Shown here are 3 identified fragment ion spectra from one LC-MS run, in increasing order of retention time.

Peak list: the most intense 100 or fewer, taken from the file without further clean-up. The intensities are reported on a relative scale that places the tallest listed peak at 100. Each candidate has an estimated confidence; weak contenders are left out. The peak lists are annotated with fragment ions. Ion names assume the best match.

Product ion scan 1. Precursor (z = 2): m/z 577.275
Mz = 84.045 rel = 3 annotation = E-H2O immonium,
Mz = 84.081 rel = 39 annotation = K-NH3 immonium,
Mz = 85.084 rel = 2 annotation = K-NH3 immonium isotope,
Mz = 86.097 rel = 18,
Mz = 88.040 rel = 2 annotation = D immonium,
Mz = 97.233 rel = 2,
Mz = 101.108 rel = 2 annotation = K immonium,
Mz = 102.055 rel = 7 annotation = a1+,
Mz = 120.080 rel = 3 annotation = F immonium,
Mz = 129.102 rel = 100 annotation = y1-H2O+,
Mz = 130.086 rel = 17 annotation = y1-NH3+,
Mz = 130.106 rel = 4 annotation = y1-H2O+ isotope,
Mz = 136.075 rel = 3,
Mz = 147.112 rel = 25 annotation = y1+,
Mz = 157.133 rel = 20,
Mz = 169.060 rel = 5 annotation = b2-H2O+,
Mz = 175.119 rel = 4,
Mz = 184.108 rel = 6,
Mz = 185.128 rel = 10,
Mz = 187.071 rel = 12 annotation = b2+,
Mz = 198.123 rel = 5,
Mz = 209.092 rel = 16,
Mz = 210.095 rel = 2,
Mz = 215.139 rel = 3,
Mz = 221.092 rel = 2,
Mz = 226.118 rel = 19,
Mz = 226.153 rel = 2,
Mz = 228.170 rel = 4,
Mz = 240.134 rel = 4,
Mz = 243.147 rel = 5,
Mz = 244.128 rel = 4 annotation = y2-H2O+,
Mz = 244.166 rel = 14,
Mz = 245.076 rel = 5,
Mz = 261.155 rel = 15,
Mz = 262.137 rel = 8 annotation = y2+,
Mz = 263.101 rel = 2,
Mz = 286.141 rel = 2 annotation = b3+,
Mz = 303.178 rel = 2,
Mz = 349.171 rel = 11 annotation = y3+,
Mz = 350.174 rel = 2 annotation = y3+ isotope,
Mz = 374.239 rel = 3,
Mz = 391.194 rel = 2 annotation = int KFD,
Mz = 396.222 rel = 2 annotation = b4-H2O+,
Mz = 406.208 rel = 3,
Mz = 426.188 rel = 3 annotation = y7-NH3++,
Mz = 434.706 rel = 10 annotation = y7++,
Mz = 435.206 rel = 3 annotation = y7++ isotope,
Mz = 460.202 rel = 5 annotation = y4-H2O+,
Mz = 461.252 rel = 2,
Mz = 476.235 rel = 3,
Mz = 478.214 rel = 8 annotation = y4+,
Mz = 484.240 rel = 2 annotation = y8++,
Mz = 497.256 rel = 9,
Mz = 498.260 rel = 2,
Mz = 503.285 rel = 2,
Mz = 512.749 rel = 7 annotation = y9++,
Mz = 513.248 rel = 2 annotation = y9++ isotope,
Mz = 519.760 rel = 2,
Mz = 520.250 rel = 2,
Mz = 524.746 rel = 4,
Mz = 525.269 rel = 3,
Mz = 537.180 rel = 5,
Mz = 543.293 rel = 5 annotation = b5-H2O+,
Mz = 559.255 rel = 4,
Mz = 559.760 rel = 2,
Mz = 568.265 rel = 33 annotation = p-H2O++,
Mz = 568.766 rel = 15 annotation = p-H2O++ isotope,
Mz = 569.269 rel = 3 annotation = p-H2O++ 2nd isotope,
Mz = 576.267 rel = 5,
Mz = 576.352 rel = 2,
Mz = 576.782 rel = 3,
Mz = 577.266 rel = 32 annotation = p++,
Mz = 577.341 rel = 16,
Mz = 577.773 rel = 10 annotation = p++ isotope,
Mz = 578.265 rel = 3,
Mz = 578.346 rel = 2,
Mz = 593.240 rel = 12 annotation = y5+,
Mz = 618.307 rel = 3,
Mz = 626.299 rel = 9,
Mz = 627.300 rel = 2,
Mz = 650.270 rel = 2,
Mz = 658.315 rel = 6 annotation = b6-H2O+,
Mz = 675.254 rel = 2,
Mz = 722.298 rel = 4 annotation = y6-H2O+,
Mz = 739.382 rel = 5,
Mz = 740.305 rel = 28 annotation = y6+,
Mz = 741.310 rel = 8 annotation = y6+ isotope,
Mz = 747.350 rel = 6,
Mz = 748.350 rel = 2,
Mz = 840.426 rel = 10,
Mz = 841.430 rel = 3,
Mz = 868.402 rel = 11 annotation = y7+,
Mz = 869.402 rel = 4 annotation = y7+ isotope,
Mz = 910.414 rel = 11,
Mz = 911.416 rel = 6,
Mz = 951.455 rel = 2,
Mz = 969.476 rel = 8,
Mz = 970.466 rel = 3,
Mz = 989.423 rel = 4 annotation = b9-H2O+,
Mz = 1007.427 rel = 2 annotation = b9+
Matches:
#1 EGVKFDESDK, probability 99%
Explained intensity: 60%
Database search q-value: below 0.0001
Protein match: Endoplasmin (hsp90b1, Q7T3L3)
Stretches of unproven order: none
Apparently also in the isolation window: NKYEDEINK, charge 2, m/z 576.78; its peaks: 243.147 -> b2+, 261.155 -> y2+, 374.239 -> y3+, 406.208 -> b3+, 503.285 -> y4+, 618.307 -> y5+, 747.350 -> y6+, 910.414 -> y7+

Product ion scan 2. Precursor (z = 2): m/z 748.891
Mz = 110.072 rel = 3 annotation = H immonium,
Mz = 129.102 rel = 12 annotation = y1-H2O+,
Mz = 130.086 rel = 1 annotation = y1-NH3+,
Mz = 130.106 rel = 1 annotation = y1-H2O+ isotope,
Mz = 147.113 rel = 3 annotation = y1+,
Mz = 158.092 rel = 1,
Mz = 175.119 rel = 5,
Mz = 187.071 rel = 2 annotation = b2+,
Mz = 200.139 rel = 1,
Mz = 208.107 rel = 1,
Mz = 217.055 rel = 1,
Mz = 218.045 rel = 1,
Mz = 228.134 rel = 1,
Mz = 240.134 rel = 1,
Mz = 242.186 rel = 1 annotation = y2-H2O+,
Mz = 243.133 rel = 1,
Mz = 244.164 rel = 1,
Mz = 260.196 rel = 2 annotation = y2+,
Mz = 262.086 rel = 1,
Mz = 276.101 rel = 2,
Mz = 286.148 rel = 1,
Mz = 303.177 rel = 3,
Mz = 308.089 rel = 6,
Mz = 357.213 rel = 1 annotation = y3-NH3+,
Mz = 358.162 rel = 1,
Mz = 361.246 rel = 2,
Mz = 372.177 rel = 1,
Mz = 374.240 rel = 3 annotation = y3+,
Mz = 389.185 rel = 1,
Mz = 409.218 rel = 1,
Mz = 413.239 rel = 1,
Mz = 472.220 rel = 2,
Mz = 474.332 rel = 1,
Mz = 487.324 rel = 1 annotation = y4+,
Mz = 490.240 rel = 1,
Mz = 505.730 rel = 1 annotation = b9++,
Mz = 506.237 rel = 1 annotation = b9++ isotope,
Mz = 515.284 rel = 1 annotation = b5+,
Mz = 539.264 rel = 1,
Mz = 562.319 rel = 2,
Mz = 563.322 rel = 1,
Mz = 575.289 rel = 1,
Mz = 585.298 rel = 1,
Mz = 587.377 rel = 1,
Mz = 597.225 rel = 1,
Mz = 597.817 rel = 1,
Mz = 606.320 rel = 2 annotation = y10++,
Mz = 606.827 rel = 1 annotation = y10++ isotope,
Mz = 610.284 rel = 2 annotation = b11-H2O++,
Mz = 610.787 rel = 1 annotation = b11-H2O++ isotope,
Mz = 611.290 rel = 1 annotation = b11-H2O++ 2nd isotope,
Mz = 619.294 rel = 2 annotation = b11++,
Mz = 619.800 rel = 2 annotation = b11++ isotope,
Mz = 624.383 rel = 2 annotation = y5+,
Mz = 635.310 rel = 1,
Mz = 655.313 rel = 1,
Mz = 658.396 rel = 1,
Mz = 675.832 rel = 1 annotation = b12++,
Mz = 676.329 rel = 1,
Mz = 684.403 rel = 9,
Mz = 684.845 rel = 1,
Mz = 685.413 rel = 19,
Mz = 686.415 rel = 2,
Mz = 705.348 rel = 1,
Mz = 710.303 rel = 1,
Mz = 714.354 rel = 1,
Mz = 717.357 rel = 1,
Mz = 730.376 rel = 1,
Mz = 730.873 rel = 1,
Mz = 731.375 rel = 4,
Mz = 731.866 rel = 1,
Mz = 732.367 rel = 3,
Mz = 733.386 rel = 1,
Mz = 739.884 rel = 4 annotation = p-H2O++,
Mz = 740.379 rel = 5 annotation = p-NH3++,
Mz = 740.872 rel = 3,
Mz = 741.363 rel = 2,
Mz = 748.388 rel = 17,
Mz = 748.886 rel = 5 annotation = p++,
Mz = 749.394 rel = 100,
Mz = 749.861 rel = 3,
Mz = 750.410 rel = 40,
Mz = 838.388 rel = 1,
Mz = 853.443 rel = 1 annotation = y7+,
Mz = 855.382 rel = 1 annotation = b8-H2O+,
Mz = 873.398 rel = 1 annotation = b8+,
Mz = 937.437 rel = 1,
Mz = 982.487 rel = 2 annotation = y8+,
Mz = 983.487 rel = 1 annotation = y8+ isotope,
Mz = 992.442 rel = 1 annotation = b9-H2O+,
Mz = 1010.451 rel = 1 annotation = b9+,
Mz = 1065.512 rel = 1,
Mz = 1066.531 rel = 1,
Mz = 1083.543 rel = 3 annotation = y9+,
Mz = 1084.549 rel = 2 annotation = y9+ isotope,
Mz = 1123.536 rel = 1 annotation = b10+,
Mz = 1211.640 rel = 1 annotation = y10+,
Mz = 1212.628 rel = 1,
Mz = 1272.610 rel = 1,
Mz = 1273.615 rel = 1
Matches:
#1 EGVKTENDHINLK, probability 99%
Explained intensity: 22%
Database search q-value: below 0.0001
Stretches of unproven order: E1-G2, N7-D8

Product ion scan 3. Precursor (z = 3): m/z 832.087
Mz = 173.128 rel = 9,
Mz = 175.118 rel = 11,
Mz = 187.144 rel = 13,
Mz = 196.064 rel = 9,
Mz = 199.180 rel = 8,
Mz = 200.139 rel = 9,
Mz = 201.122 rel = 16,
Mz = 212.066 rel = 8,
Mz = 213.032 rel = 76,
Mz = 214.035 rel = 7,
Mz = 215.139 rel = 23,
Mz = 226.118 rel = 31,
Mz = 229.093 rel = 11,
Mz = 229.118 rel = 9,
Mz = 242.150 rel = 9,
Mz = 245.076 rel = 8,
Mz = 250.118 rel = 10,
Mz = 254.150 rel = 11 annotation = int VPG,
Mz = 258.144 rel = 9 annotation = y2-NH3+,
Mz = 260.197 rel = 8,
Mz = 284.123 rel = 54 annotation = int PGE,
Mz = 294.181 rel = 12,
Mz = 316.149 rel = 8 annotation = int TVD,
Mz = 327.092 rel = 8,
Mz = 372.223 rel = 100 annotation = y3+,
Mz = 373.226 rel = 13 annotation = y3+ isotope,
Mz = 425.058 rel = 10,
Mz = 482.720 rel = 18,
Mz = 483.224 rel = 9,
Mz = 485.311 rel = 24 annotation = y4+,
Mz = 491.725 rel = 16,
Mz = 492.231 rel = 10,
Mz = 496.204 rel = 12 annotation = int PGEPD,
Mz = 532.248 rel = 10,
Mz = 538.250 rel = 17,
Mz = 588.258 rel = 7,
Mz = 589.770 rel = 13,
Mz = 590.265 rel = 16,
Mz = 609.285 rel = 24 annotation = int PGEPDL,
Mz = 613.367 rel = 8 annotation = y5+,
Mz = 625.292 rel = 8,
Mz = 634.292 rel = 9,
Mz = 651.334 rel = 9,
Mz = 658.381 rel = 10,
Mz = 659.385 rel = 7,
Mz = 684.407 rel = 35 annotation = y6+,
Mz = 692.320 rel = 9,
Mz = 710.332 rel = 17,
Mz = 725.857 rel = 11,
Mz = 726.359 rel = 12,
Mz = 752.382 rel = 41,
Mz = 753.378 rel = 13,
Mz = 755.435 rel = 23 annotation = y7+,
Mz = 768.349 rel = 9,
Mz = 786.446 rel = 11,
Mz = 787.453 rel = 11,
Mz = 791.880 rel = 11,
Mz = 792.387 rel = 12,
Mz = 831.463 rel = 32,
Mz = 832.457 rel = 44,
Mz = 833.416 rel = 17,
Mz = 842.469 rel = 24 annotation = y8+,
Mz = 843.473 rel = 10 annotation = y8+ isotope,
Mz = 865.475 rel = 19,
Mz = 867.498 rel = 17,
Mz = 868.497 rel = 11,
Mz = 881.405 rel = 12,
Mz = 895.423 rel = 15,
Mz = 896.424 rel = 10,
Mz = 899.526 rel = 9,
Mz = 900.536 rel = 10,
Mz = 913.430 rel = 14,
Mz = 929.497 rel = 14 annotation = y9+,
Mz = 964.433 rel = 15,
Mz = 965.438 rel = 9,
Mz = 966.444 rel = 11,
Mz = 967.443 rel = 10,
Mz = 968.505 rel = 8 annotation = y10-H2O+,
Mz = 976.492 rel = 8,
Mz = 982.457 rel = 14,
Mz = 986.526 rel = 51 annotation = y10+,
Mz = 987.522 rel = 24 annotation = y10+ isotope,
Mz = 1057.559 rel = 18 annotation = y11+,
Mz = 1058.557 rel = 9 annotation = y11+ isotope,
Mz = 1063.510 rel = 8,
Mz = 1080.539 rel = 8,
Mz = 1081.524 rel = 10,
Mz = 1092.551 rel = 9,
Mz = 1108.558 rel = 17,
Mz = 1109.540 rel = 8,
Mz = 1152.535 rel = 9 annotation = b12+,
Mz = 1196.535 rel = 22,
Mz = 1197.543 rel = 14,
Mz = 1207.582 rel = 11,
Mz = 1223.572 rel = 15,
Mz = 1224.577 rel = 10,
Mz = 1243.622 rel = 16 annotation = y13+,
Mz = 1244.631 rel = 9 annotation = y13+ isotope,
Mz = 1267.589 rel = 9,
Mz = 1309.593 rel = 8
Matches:
#1 AVPGEPDLTGNTVDAAGSSAAQLPQK, probability 99%
Explained intensity: 33%
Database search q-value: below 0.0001
Protein match: Syndecan-3 isoform X1 (sdc3, A0AC58I1B6)
Stretches of unproven order: A1-T12, D14-A15, P24-K26

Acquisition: Origin (species): Danio rerio. The sample: material: whole brain homogenate. Enzyme used for proteolysis: trypsin. Acquisition was done on Q Exactive.